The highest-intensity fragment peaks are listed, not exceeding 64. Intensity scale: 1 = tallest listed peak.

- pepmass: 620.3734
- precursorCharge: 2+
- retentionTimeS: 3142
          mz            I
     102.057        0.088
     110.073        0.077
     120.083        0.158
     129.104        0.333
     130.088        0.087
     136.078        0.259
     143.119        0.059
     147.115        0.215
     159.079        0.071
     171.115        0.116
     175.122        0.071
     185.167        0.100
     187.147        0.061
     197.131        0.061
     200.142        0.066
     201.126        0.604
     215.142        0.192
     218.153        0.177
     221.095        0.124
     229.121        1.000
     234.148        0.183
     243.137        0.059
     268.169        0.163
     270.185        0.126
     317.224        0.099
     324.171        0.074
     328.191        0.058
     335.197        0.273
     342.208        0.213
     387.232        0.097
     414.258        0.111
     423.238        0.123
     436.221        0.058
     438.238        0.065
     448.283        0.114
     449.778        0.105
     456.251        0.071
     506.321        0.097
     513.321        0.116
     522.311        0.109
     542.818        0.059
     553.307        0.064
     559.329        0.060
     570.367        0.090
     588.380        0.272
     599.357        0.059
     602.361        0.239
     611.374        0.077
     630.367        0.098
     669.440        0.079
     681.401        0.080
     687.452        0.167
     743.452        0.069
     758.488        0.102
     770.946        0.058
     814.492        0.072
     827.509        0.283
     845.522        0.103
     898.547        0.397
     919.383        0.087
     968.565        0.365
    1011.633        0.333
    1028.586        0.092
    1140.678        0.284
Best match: VELAS[Dehydrated]AVGTLVAK
Estimated confidence: high, 90%
Mods: dehydration on S5
Precursor mass error: +7.1 ppm
Explained intensity: 61%
Backbone bonds with an ion: 10 of 12
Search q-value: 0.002
Organism: Carnobacterium divergens
Marked peaks:
* 147.115 = y1
* 218.153 = y2
* 317.224 = y3
* 588.380 = y6
* 687.452 = y7
* 758.488 = y8
* 827.509 = y9
* 414.258 = y9 2+
* 898.547 = y10
* 449.778 = y10 2+
* 1011.633 = y11
* 506.321 = y11 2+
* 1140.678 = y12
* 229.121 = b2
* 342.208 = b3
* 553.307 = b6
* 129.104 = y1-H2O
* 130.088 = y1-NH3
* 200.142 = y2-H2O
* 570.367 = y6-H2O
* 669.440 = y7-H2O
* 201.126 = a2
* 611.374 = precursor-H2O 2+
* 143.119 = int. AV-CO
* 159.079 = int. GT
* 171.115 = int. AV
* 187.147 = int. TL-CO
* 197.131 = int. TL-H2O
* 215.142 = int. TL
* 243.137 = int. EL
* 102.057 = imm E

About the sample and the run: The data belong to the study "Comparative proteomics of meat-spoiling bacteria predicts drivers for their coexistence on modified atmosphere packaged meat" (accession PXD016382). The sample: material: bacterial cells; medium: meat simulation medium; time: exponential growth phase. The peptides result from digestion with trypsin. MS/MS on Q Exactive HF-X, fragmentation by HCD.